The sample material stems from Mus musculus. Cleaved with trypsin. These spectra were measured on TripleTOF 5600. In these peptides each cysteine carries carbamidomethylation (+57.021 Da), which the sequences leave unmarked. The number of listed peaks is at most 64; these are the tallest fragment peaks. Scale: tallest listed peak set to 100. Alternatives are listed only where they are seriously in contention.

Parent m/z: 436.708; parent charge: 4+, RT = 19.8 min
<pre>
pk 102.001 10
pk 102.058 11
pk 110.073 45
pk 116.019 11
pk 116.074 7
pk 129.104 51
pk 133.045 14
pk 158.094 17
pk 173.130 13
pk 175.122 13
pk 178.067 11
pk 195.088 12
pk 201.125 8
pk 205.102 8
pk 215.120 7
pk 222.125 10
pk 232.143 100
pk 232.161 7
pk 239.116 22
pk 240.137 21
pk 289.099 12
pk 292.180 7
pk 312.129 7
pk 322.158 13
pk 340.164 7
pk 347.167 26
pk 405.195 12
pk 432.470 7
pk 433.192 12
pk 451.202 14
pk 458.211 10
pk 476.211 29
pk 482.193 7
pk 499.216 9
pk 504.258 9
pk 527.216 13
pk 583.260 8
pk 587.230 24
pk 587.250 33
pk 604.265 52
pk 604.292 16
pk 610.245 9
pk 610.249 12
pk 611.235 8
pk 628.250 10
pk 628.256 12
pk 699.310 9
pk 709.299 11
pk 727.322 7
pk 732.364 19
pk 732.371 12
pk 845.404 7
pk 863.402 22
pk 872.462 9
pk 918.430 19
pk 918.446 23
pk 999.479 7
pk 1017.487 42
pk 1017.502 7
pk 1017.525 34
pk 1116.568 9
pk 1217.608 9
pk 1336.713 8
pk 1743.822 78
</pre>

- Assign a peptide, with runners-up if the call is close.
  CQTHTVVGEKQEDGR (confidence 99%)

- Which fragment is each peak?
    232.14 y2
  1743.82 p
  604.27 y5
  110.07 Imm-H
  587.25 y5-NH3
  476.21 y4
  347.17 y3
  239.12 int. TH
  732.36 y6
  918.43 y8
  158.09 y1-NH3
  133.05 a1
  451.20 y8-NH3++
  173.13 int. TV-CO
  175.12 y1
  289.10 b2
  709.30 b6-H2O
  628.25 b5
  1116.57 y10
  610.25 b5-H2O
  1217.61 y11
  201.13 int. TV
  611.24 b5-NH3
  999.48 y9-H2O
  727.32 b6
  1017.50 y9
  340.16 int. THT